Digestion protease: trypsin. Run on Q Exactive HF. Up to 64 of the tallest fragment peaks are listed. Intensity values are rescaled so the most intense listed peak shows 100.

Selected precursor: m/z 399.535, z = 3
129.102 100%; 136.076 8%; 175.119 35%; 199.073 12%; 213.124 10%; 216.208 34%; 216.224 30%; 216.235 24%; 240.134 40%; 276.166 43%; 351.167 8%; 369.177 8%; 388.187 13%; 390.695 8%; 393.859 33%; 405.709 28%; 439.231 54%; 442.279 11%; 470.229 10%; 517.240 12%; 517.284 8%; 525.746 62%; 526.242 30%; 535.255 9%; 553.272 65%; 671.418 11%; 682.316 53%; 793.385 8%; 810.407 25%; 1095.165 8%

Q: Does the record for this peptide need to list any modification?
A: No, there is none to report.

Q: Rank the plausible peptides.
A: KEEKENYTR
Estimated confidence: very high

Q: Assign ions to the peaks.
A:
Imm-Y	136.076
y1	175.119
b2-H2O	240.134
y2	276.166
b3-H2O	369.177
p-NH3^3	393.859
y6^2	405.709
y3	439.231
y7^2	470.229
y8-H2O^2	525.746
y8-NH3^2	526.242
y4	553.272
y5	682.316
y6-NH3	793.385
y6	810.407

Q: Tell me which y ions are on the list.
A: y1, y2, y3, y4, y5, y6 and y7.

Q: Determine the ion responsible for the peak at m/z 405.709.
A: The peak at m/z 405.709 comes from y6^2, that is, the last 6 residues (KENYTR), charge 2+.

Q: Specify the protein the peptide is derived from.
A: Heat shock protein Hsp20 (NAMH_1700, B9L6U2, Nautilia profundicola), residues 82 to 90.

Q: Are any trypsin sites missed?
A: Number missed: 2, directly after K1 and K4.